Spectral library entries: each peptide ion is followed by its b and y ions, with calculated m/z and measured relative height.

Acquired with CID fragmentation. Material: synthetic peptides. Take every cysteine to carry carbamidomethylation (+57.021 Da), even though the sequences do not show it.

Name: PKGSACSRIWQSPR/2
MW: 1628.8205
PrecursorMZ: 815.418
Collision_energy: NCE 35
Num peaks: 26
272.172 32 y2
359.204 21 y3
441.246 11 b5
487.262 21 y4
515.283 11 y8^2
595.298 16 y9^2
601.276 11 b6
630.817 37 y10^2
636.319 26 b11^2
673.342 74 y5
674.333 42 y11^2
679.835 42 b12^2
688.308 11 b7
702.844 68 y12^2
728.362 26 b13^2
766.891 53 y13^2
786.426 100 y6
844.409 32 b8
942.527 11 y7
957.493 21 b9
1029.559 16 y8
1143.573 37 b10
1271.631 53 b11
1358.663 37 b12
1404.680 11 y12
1455.716 16 b13

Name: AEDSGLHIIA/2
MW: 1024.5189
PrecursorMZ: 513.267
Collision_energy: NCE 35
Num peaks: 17
201.087 14 b2
203.139 3 y2
316.223 8 y3
403.146 5 b4
412.201 12 b8^2
413.227 3 y8^2
453.282 10 y4
460.167 11 b5
468.743 100 b9^2
477.748 10 y9^2
566.366 3 y5
573.251 13 b6
623.388 7 y6
710.310 11 b7
823.394 24 b8
825.446 34 y8
936.479 8 b9

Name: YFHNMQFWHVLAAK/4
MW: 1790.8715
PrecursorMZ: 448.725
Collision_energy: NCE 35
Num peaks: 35
147.113 2 y1
218.150 2 y2
251.173 3 y5^2
281.624 3 b4^2
289.187 6 y3
311.139 2 b2
319.703 6 y6^2
324.520 5 y8^3
347.144 6 b5^2
367.206 2 y9^3
402.271 22 y4
411.174 20 b6^2
412.742 16 y7^2
431.187 18 b9^3
464.210 7 b10^3
484.708 2 b7^2
486.277 42 y8^2
494.587 29 y12^3
501.340 9 y5
501.905 6 b11^3
525.584 3 b12^3
543.610 100 y13^3
549.263 1 b13^3
550.306 11 y9^2
562.241 4 b4
615.826 3 y10^2
638.398 13 y6
646.277 16 b9^2
672.848 12 y11^2
693.281 3 b5
695.811 4 b10^2
752.353 3 b11^2
787.872 9 b12^2
821.340 2 b6
824.478 1 y7